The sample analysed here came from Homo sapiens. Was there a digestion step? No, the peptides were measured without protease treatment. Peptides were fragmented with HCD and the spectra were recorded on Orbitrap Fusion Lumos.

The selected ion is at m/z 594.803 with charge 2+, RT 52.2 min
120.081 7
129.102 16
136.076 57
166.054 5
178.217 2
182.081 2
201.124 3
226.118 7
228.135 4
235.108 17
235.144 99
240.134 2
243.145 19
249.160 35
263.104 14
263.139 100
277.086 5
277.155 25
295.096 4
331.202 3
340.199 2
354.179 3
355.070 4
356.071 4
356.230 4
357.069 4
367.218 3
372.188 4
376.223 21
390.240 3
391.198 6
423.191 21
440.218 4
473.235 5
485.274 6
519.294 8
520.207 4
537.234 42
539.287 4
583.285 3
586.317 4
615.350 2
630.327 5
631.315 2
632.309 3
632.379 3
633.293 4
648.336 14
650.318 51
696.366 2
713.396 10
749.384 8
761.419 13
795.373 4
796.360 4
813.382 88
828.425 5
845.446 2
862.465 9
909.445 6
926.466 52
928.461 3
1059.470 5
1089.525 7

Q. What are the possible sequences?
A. VYIYINKEM[Oxidation] 99%

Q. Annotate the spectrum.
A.
- 136.08: imm(Y)
- 166.05: y1
- 228.14: internal-IN
- 235.14: a2
- 243.15: internal-NK
- 249.16: internal-YI-CO
- 263.14: b2
- 277.09: y2-H2O
- 277.16: internal-YI
- 295.10: y2
- 354.18: internal-NKE-H2O
- 356.23: internal-INK
- 372.19: internal-NKE
- 376.22: b3
- 390.24: internal-IYI
- 391.20: internal-YIN
- 423.19: y3
- 440.22: internal-YIY
- 473.24: y4-CH4SO
- 485.27: internal-INKE
- 519.29: internal-YINK
- 520.21: y4-NH3
- 537.23: y4
- 539.29: b4
- 586.32: y5-CH4SO
- 632.31: y5-H2O
- 633.29: y5-NH3
- 650.32: y5
- 749.38: b6-NH3
- 795.37: y6-H2O
- 796.36: y6-NH3
- 813.38: y6
- 862.47: y7-CH4SO
- 909.45: y7-NH3
- 926.47: y7
- 1089.53: y8

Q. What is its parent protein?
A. Transmembrane protein 220 (TMEM220, Q6QAJ8), residues 140 to 148.

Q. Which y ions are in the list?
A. y1, y2, y3, y4, y5, y6, y7 and y8.

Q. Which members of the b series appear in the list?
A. b2, b3 and b4.